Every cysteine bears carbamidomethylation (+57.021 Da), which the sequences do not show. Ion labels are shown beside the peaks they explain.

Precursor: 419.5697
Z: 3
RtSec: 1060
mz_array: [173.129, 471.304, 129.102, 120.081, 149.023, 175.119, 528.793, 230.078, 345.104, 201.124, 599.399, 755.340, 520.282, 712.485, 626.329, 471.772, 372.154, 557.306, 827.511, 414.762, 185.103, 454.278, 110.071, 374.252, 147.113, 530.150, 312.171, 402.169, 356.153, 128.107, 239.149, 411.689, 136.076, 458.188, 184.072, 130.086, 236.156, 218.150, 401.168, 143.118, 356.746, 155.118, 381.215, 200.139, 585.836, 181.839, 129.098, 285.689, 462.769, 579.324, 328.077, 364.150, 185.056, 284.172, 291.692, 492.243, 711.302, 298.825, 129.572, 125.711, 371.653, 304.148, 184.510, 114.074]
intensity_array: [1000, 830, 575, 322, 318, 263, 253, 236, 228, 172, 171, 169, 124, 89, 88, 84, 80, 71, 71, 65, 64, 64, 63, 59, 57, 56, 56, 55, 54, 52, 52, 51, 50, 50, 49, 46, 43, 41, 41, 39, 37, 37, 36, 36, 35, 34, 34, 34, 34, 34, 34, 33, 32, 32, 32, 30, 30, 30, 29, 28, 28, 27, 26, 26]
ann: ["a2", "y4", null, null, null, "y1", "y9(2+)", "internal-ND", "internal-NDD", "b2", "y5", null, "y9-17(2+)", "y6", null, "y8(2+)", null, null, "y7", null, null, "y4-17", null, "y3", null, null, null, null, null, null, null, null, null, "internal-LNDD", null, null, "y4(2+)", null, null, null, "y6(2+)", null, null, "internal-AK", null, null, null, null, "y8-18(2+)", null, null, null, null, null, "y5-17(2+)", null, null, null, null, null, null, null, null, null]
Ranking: {"SLNDDLKPAKR": "99%"}
PTMs: none; Calculated mass: 1255.6884 Da; Error: -0.9 ppm; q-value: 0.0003; Source protein: Complement C5 (C5, P01031); Protein's organism: Homo sapiens; Measured neutral mass: 1255.687 Da

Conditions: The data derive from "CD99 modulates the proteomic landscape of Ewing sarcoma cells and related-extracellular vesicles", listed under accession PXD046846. The sample is from Homo sapiens. Experimental condition: strain: TC-71; material: extracellular vesicles from cell culture medium; health: Ewing sarcoma; medium: IMDM with 10% vesicle-depleted fetal bovine serum; time: 24 h conditioning; extract: RIPA lysate, tryptic digest. Digestion: trypsin. MS used: Q Exactive.